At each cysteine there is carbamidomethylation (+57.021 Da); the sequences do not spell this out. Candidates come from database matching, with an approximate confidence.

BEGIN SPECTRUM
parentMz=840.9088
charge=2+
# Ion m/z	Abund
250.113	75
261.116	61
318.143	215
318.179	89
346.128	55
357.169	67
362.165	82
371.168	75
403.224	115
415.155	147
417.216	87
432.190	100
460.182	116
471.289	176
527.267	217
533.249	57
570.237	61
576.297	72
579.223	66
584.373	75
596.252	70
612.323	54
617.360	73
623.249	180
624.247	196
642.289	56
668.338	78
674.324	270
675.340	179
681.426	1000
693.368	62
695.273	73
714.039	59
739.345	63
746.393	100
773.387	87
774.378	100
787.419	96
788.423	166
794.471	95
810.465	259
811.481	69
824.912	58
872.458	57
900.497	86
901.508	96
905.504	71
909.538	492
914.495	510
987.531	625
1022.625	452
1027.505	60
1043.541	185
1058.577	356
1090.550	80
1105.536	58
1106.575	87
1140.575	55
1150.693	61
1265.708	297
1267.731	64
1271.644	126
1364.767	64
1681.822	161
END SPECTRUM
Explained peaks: 318.143 (a3), 432.190 (a4), 460.182 (b4), 527.267 (y4), 623.249 (b5), 668.338 (y11++), 674.324 (y5), 787.419 (y6), 900.497 (y7), 901.508 (y7 M+1), 987.531 (y8), 1058.577 (y9)
Peptide: (-17.03)-QAYNYASLLFQHSR
Probability: 0.99
Other candidates: nothing close
Formula: C77H109N21O22; Calculated monoisotopic mass: 1679.8056 Da; Precursor mass error: -1.5 ppm; Share of listed intensity explained: 26%; Precursor neutral mass: 1679.803 Da

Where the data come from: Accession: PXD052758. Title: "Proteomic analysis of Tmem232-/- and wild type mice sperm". Sample: Mus musculus. The sample: material: sperm from caudal epididymis; time: 8 weeks old; multiplexed genotypes: Tmem232 knockout and wild type. Digest: trypsin. The spectra were recorded on timsTOF Pro. Note that fragments of known charge are reported as if singly charged.